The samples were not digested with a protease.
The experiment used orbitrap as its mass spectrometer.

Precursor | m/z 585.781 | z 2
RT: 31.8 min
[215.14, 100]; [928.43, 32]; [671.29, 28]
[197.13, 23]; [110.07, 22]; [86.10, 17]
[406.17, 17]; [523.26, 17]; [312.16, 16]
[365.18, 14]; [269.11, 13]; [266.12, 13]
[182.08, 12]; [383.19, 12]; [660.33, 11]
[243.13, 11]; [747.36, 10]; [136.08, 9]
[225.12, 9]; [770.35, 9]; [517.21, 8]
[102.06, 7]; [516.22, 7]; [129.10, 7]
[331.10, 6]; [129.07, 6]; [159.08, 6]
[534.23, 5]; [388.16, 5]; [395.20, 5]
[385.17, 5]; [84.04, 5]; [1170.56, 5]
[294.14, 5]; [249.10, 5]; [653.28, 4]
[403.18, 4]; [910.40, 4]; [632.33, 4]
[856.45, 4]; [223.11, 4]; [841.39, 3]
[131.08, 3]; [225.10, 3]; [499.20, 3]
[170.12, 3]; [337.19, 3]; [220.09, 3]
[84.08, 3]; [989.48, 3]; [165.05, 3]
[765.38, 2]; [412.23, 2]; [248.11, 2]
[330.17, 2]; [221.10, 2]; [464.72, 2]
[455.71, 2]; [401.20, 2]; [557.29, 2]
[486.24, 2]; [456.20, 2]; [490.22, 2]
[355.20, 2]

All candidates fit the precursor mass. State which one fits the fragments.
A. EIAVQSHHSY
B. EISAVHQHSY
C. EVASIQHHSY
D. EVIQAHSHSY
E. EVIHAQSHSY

Option B. Per candidate, the matched b and y ions number 9 for A, 15 for B, 7 for C, 6 for D and 6 for E.

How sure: confident
Ion assignments:
- 84.04: imm(E-H2O)
- 86.10: imm(L/I)
- 102.06: a(1)
- 110.07: imm(H)
- 131.08: internal SA-CO
- 136.08: imm(Y)
- 159.08: internal SA
- 182.08: y(1)
- 215.14: a(2)
- 225.10: internal HS
- 225.12: b(2)-H2O
- 243.13: b(2)
- 266.12: internal HQ
- 269.11: y(2)
- 312.16: b(3)-H2O
- 330.17: b(3)
- 383.19: b(7)²⁺
- 388.16: y(3)-H2O
- 395.20: internal SAVH
- 401.20: b(4)
- 403.18: internal HQH
- 406.17: y(3)
- 455.71: y(8)-H2O²⁺
- 456.20: y(8)-NH3²⁺
- 464.72: y(8)²⁺
- 486.24: b(9)-H2O²⁺
- 490.22: internal HQHS
- 516.22: y(4)-H2O
- 517.21: y(4)-NH3
- 534.23: y(4)
- 653.28: y(5)-H2O
- 671.29: y(5)
- 765.38: b(7)
- 770.35: y(6)
- 841.39: y(7)
- 910.40: y(8)-H2O
- 928.43: y(8)
- 989.48: b(9)